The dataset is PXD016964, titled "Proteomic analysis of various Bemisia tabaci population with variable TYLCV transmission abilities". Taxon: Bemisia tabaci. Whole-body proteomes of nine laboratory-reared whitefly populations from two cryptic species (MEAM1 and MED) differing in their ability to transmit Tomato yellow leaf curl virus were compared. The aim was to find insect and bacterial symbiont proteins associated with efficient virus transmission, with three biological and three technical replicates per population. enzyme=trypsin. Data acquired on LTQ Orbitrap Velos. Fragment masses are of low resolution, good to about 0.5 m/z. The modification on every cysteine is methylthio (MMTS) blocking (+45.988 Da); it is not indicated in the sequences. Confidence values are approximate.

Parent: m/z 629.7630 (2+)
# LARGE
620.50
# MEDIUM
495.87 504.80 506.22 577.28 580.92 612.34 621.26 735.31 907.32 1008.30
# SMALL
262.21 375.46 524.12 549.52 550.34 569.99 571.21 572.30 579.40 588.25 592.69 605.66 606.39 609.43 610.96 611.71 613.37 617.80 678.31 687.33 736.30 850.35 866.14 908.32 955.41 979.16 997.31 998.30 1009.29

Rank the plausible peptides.
* TCTGDGTAMISR (prob. 0.99)

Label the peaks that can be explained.
y2 (262.21), y10-H2O^2 (495.87), y10^2 (504.80), y4 (506.22), b5 (524.12), y5 (577.28), y11^2 (579.40), precursor-H2O^2 (620.50), y6 (678.31), y7 (735.31), y7 iso1 (736.30), y8 (850.35), b9-H2O (866.14), y9 (907.32), y9 iso1 (908.32), b10 (997.31), b10 iso1 (998.30), y10 (1008.30), y10 iso1 (1009.29)

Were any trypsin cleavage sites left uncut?
Zero.